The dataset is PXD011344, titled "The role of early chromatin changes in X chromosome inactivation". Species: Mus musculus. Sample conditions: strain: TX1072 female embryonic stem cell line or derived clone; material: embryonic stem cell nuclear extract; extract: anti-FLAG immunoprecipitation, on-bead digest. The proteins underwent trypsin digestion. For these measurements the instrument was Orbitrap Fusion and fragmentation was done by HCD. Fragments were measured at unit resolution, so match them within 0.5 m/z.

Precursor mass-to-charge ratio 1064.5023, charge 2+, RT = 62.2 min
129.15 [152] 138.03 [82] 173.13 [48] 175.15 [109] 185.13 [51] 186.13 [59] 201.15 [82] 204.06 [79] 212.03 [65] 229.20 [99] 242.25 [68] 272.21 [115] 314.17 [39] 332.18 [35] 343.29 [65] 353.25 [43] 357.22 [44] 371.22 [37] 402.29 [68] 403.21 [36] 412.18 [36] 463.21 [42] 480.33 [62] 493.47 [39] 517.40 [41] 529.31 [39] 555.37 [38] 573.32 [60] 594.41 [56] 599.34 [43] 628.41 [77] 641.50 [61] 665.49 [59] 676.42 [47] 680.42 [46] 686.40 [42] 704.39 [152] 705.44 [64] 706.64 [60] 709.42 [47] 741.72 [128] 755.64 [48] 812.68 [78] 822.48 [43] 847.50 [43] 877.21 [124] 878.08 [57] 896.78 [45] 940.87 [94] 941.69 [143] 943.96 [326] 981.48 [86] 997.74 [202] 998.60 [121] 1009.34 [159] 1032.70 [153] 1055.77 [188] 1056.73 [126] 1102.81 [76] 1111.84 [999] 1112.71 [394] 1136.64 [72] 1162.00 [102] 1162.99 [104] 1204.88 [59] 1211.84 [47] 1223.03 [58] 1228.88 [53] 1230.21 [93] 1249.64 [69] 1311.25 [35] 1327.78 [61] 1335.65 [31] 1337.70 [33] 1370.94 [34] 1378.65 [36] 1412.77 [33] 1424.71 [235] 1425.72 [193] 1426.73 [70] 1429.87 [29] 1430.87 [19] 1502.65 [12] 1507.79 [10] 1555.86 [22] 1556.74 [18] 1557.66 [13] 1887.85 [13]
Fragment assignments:
y16^2: 943.96
y12: 1424.71
y12 13C: 1425.72
parent-18^2: 1055.77
b6: 704.39
y1: 175.15
b2: 242.25
b3: 343.29
b6 13C: 705.44
y4: 480.33
y11: 1327.78
b5: 573.32
a6: 676.42
y6: 680.42
b6-18: 686.40
y4-17: 463.21
b5-18: 555.37
b11: 1335.65
y13: 1555.86
y13 13C: 1556.74
b13-17: 1502.65
Putative peptide: KLTTEMPEEFEIAESMSR (confidence 0.99)
Mods: none | Elemental formula: C90H146N22O33S2 | Share of listed intensity explained: 24% | Backbone bonds with an ion: 9 of 17 | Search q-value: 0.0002 | Protein match: Tight junction protein ZO-3 (Tjp3, Q9QXY1) | Position in protein: 627-644